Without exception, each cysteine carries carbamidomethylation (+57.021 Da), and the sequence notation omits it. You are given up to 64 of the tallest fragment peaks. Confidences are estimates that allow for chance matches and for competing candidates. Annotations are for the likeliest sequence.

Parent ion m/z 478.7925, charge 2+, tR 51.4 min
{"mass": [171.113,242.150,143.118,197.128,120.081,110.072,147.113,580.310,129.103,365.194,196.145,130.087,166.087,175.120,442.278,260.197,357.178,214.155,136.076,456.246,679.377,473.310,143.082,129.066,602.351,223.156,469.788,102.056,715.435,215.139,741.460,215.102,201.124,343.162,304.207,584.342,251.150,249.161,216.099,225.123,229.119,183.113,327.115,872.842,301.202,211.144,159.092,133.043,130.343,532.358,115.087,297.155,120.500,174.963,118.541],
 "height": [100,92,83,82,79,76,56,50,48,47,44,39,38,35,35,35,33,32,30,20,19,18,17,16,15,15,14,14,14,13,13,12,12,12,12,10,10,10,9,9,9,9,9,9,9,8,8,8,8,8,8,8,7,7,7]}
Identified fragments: y1 = 147.113, y2 = 260.197, y4 = 473.310, y5 = 602.351, y6 = 715.435, b2 = 242.150, y1-H2O = 129.103, y1-NH3 = 130.087, y5-H2O = 584.342, b2-NH3 = 225.123, b5-H2O = 580.310, b6-H2O = 679.377, a2 = 214.155, precursor-H2O 2+ = 469.788, int. ENV = 343.162, int. LEN = 357.178, int. LENV = 456.246, immonium E = 102.056
Best hit: QILENVIK (99%)
Mods: none
Elemental formula: C43H77N11O13
Cleavages seen: 5 of 7
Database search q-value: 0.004
Protein's organism: Homo sapiens
Peptide ends: one end was not made by the enzyme
Stretches of unproven order: Q1-I2, N5-V6

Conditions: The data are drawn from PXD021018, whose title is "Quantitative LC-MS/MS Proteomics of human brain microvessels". The sample analysed here came from Homo sapiens. Recorded for this sample: material: brain microvessels; extract: tryptic peptides (FASP). Proteins were proteolysed with trypsin. Mass spectrometer: Q Exactive HF. Fragmentation method: HCD.